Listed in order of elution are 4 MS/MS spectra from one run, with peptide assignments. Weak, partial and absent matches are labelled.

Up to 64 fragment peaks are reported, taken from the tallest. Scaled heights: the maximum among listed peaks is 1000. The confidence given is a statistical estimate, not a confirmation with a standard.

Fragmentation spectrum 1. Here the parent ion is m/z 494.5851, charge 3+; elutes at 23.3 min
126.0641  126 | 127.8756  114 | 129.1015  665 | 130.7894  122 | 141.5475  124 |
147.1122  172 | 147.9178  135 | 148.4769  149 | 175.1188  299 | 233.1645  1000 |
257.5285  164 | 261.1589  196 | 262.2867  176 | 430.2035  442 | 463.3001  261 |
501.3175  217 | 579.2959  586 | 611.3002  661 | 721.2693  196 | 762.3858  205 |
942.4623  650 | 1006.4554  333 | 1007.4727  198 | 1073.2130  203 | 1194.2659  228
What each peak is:
  147.11 y(1)
  261.16 b(2)
  611.30 b(10)^2
  129.10 y(1)-18
  233.16 a(2)
Top candidate: FIEDYSRVNPNK
Probability: 65%
Could also be: FISKDM(ox)ENVNLR (20%); something unlisted (15%)
Another sequence also explains some of the peaks.

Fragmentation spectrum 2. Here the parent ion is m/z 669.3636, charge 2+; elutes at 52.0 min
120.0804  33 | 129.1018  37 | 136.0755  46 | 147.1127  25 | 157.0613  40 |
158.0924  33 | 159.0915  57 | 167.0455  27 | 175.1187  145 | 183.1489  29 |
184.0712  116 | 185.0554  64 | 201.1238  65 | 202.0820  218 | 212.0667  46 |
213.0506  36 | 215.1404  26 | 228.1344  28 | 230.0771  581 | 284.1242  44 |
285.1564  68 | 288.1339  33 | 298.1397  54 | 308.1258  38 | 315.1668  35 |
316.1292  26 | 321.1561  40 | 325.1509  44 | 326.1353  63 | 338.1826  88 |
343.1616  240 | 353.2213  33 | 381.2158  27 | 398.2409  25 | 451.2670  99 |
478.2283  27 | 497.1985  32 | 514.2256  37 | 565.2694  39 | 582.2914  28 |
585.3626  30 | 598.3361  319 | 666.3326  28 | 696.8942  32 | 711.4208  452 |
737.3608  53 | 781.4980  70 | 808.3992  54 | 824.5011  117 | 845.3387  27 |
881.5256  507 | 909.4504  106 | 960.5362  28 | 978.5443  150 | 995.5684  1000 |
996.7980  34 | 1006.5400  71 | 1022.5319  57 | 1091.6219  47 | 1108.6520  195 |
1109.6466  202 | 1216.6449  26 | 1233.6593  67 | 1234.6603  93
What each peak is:
  175.12 y(1)
  338.18 y(2)
  451.27 y(3)
  598.34 y(4)
  711.42 y(5)
  824.50 y(6)
  881.53 y(7)
  995.57 y(8)
  1108.65 y(9)
  230.08 b(2)
  343.16 b(3)
  514.23 b(5)
  158.09 y(1)-17
  321.16 y(2)-17
  978.54 y(8)-17
  1091.62 y(9)-17
  212.07 b(2)-18
  213.05 b(2)-17
  325.15 b(3)-18
  326.14 b(3)-17
  497.20 b(5)-17
  202.08 a(2)
  315.17 a(3)
  228.13 internal IN
  285.16 internal ING
  398.24 internal INGL
  120.08 Imm-F
  136.08 Imm-Y
  1109.65 y(9) isotope
Top candidate: NDINGLLFLYR
Probability: 99%

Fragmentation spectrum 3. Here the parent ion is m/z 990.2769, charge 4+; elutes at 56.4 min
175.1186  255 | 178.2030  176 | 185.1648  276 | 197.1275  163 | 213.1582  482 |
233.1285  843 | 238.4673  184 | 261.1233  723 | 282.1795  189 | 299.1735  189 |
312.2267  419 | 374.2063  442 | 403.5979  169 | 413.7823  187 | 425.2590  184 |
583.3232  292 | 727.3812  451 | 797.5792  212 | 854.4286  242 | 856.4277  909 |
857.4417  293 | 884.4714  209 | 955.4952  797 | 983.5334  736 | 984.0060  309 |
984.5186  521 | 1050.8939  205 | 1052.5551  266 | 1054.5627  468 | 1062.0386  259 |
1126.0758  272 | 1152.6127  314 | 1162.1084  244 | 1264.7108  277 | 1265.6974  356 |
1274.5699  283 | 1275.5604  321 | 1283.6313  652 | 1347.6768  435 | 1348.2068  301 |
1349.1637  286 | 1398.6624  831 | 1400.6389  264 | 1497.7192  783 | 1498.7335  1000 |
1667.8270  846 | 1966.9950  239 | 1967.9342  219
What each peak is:
  175.12 y(1)
  425.26 y(3)
  727.38 y(6)
  856.43 y(7)
  955.50 y(8)
  1054.56 y(9)
  1283.63 y(11)
  1398.66 y(12)
  1497.72 y(13)
  1667.83 y(15)
  1347.68 y(26)^2
  213.16 b(2)
  312.23 b(3)
  983.53 b(11)
  1264.71 b(14)
  1052.56 y(20)-18^2
  185.16 a(2)
  233.13 internal PY-28
  261.12 internal PY
  282.18 internal PAL
  299.17 internal GQI
  374.21 internal LPY
  1498.73 y(13) isotope
Top candidate: VLVVGAGGLGC(cam)PALPYLAGAGVGQIGIVDNDVVETSNLHR
Probability: 90%

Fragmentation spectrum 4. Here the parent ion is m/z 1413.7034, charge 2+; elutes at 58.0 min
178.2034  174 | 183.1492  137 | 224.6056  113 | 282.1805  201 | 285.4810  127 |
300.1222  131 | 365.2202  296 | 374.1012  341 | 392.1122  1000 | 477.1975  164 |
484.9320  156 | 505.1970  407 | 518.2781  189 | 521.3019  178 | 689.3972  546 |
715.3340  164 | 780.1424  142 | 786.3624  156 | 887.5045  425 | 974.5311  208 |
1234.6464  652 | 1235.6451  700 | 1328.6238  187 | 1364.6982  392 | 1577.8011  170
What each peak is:
  689.40 y(6)
  887.50 y(8)
  974.53 y(9)
  1234.65 y(11)
  392.11 b(3)
  505.20 b(4)
  715.33 b(6)
  374.10 b(3)-18
  477.20 a(4)
  282.18 internal PLA
  1235.65 y(11) isotope
Top candidate: (ac)-SDM(ox)LPLATYSLNVEPYSPTPALNFK
Probability: 90%

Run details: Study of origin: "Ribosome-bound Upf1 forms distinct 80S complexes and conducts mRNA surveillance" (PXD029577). The material is from Saccharomyces cerevisiae. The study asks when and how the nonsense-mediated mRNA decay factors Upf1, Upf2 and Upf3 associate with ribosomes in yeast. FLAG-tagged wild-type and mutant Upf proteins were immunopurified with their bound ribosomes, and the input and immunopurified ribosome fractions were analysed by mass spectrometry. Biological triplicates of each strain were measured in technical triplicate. Experimental condition: method: Orbitrap Fusion Lumos, C-terminal FLAG tag dataset. Proteolytic enzyme: trypsin.